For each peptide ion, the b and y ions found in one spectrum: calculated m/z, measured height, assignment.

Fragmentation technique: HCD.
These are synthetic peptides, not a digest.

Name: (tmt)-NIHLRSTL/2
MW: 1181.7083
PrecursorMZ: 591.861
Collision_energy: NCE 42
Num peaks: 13
132.102 7 y(1)
233.150 6 y(2)
344.213 75 b(1)
354.224 9 b(4)²⁺
432.274 15 b(5)²⁺
457.297 100 b(2)
475.790 7 b(6)²⁺
476.283 26 y(4)
526.314 10 b(7)²⁺
589.367 12 y(5)
594.356 80 b(3)
707.440 17 b(4)
726.426 25 y(6)

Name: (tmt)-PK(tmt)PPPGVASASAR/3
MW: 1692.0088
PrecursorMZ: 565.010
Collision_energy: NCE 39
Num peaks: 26
175.119 41 y(1)
246.156 3 y(2)
327.223 1 b(1)
333.188 2 y(3)
342.744 100 b(2)²⁺
391.270 28 b(3)²⁺
404.225 4 y(4)
408.222 9 y(9)²⁺
439.797 3 b(4)²⁺
456.749 26 y(10)²⁺
491.257 10 y(5)
505.275 12 y(11)²⁺
516.834 30 b(6)²⁺
562.294 17 y(6)
566.368 21 b(7)²⁺
601.887 17 b(8)²⁺
645.403 15 b(9)²⁺
661.363 6 y(7)
680.921 5 b(10)²⁺
683.904 9 y(12)²⁺
684.481 20 b(2)
718.384 16 y(8)
724.437 5 b(11)²⁺
815.437 41 y(9)
912.490 31 y(10)
1009.543 60 y(11)

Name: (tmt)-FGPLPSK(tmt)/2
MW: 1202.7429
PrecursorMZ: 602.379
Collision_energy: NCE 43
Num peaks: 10
376.276 27 y(1)
377.239 32 b(1)
434.260 31 b(2)
463.308 8 y(2)
531.313 7 b(3)
560.361 100 y(3)
644.397 22 b(4)
673.445 5 y(4)
770.497 8 y(5)
827.519 17 y(6)

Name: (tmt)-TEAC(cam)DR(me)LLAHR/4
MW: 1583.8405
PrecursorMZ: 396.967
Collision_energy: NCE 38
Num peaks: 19
156.593 17 y(2)²⁺
175.119 93 y(1)
192.111 4 y(3)²⁺
312.178 43 y(2)
331.218 77 b(1)
383.215 73 y(3)
390.254 28 y(6)²⁺
447.767 33 y(7)²⁺
460.260 100 b(2)
488.740 54 b(6)²⁺
496.299 29 y(4)
527.782 47 y(8)²⁺
531.298 50 b(3)
545.282 6 b(7)²⁺
563.301 16 y(9)²⁺
601.824 4 b(8)²⁺
609.383 17 y(5)
691.328 5 b(4)
806.355 9 b(5)

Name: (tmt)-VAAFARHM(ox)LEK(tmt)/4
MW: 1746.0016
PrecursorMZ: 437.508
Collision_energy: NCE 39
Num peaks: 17
328.198 20 b(7)³⁺
329.239 41 b(1)
376.276 86 y(1)
377.209 7 b(8)³⁺
400.276 71 b(2)
423.263 88 b(6)²⁺
451.752 2 y(5)²⁺
471.313 57 b(3)
491.793 100 b(7)²⁺
505.318 78 y(2)
529.803 4 y(6)²⁺
565.311 22 b(8)²⁺
618.402 25 y(3)
638.855 5 y(8)²⁺
674.374 1 y(9)²⁺
689.418 6 b(5)
845.519 4 b(6)

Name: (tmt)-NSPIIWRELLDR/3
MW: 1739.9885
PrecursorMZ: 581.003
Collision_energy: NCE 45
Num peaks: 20
175.119 100 y(1)
290.146 7 y(2)
344.213 27 b(1)
401.233 4 y(6)²⁺
431.245 98 b(2)
494.272 2 y(7)²⁺
516.314 15 y(4)
528.298 6 b(3)
548.827 5 b(7)²⁺
550.814 1 y(8)²⁺
607.356 1 y(9)²⁺
641.382 43 b(4)
645.357 14 y(5)
655.883 8 y(10)²⁺
669.890 3 b(9)²⁺
699.399 3 y(11)²⁺
754.466 14 b(5)
783.946 3 b(11)²⁺
940.545 2 b(6)
1338.773 3 b(9)

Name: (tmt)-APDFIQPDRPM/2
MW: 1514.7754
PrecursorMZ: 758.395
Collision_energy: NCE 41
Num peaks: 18
150.058 1 y(1)
247.111 55 y(2)
301.207 100 b(1)
398.260 3 b(2)
403.212 84 y(3)
513.287 78 b(3)
518.239 2 y(4)
615.292 23 y(5)
635.343 5 b(9)²⁺
660.355 45 b(4)
743.350 6 y(6)
773.440 20 b(5)
856.435 5 y(7)
901.498 13 b(6)
1003.503 35 y(8)
1113.578 4 b(8)
1118.530 4 y(9)
1215.583 21 y(10)

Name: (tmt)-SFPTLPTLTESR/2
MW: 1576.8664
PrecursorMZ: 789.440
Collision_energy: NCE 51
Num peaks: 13
175.119 42 y(1)
262.151 47 y(2)
317.202 100 b(1)
391.194 5 y(3)
464.271 59 b(2)
492.241 3 y(4)
561.323 6 b(3)
605.325 4 y(5)
662.371 31 b(4)
706.373 2 y(6)
803.426 6 y(7)
916.510 1 y(8)
1114.610 1 y(10)

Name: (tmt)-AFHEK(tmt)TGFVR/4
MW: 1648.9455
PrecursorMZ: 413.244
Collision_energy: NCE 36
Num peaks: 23
175.119 38 y(1)
274.187 4 y(2)
293.171 23 b(3)²⁺
301.207 58 b(1)
357.692 8 b(4)²⁺
357.883 5 b(5)³⁺
391.566 1 b(6)³⁺
401.566 4 y(8)³⁺
410.573 5 b(7)³⁺
421.256 4 y(3)
448.276 100 b(2)
450.589 2 y(9)³⁺
468.795 38 y(6)²⁺
478.277 19 y(4)
492.619 2 b(9)³⁺
533.316 45 y(7)²⁺
536.321 2 b(5)²⁺
579.325 23 y(5)
585.335 15 b(3)
601.846 5 y(8)²⁺
615.356 1 b(7)²⁺
675.380 2 y(9)²⁺
714.377 2 b(4)

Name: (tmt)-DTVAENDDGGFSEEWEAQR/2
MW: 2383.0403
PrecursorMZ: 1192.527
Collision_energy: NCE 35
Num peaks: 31
175.119 50 y(1)
303.178 11 y(2)
345.197 96 b(1)
374.215 62 y(3)
446.245 100 b(2)
503.257 16 y(4)
545.313 89 b(3)
616.350 68 b(4)
689.337 44 y(5)
745.393 42 b(5)
818.379 25 y(6)
859.436 14 b(6)
947.422 6 y(7)
974.463 32 b(7)
1034.454 11 y(8)
1089.490 46 b(8)
1146.511 6 b(9)
1181.522 5 y(9)
1203.533 12 b(10)
1238.544 6 y(10)
1295.565 78 y(11)
1350.601 7 b(11)
1410.592 28 y(12)
1437.633 3 b(12)
1525.619 7 y(13)
1566.676 4 b(13)
1639.662 10 y(14)
1695.718 6 b(14)
1768.704 6 y(15)
1839.742 11 y(16)
1938.810 2 y(17)

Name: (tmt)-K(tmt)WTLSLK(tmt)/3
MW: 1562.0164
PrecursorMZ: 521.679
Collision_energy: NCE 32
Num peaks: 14
294.218 41 b(1)²⁺
376.276 57 y(1)
387.257 38 b(2)²⁺
437.781 100 b(3)²⁺
489.360 35 y(2)
494.323 69 b(4)²⁺
537.839 58 b(5)²⁺
576.392 74 y(3)
587.428 10 b(1)
594.381 20 b(6)²⁺
689.476 44 y(4)
790.524 22 y(5)
976.603 13 y(6)
987.639 6 b(4)